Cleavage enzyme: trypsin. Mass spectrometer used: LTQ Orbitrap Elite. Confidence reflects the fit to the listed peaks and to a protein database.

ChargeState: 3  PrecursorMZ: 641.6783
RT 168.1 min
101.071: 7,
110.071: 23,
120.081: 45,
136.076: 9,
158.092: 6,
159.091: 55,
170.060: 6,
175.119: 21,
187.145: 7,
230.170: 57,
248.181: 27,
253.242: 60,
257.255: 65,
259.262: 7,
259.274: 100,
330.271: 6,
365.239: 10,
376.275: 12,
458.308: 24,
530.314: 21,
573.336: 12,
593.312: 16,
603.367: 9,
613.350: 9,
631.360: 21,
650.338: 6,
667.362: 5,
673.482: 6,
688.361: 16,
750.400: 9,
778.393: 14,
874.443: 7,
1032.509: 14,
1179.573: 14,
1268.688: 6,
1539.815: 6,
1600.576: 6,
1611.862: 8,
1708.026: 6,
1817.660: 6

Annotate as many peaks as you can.
- 230.170: whole tag
- 159.091: imm W
- 120.081: imm F
- 458.308: y4
- 175.119: y1
- 631.360: b4
- 530.314: b3
- 688.361: y6
- 1179.573: y10
- 1032.509: y9
- 573.336: y5
- 613.350: b4-H2O
- 603.367: a4
- 874.443: y7
- 158.092: y1-NH3

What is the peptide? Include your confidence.
DGK[TMT6plex]TIFSAWDDGIIR
Conf.: 0.99

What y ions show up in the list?
y1, y4, y5, y6, y7, y9 and y10.